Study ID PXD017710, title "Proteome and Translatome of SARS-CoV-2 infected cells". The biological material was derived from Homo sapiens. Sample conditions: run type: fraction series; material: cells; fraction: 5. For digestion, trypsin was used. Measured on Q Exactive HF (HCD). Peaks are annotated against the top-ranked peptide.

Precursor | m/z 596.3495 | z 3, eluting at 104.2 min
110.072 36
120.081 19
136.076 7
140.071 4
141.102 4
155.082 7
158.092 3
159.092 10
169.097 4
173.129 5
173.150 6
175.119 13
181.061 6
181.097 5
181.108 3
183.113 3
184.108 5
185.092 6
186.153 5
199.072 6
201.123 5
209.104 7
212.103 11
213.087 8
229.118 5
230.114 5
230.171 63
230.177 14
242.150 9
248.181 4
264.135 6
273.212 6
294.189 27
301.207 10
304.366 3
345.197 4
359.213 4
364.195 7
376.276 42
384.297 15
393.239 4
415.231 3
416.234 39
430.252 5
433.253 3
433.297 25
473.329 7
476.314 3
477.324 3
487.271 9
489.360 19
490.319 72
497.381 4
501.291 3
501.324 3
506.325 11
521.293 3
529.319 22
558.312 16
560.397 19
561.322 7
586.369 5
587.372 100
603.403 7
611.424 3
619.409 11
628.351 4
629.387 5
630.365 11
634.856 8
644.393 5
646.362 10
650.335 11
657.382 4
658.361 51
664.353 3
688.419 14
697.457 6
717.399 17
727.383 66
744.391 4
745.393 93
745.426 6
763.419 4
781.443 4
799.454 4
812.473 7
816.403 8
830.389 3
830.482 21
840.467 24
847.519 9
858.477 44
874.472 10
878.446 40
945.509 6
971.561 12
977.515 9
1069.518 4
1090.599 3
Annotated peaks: 376.276 y1 +K(+229.16), 433.297 y2 +G, 490.319 y3 +G, 587.372 y4 +P, 294.189 y4 2+, 688.419 y5 +T, 301.207 b1 +(+229.16)-A, 416.234 b2 +D, 529.319 b3 +L, 658.361 b4 +E, 745.393 b5 +S, 858.477 b6 +L, 971.561 b7 +L, 799.454 y6-NH3, 727.383 b5-H2O, 840.467 b6-H2O, 273.212 a1, 501.324 a3, 630.365 a4, 717.399 a5, 830.482 a6, 155.082 internal PG, 173.129 internal SL-CO, 183.113 internal SL-H2O, 201.123 internal SL, 212.103 internal PGG, 229.118 internal DL, 230.114 internal QT, 242.150 internal LQ, 230.171 cleaved tag
Peptide call: (+229.16)-ADLESLLQTPGGK(+229.16)
Conf.: confident
PTMs: a TMT 6/10/11-plex tag on the N-terminus and a TMT 6/10/11-plex tag on K13; Chemical formula: C73[13C]8H137N17[15N]2O25; Explained intensity: 60%; Bond coverage: 12 of 12; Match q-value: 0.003; Species: Homo sapiens; Measured neutral mass: 1786.027 Da; Residues whose order the peaks leave open: none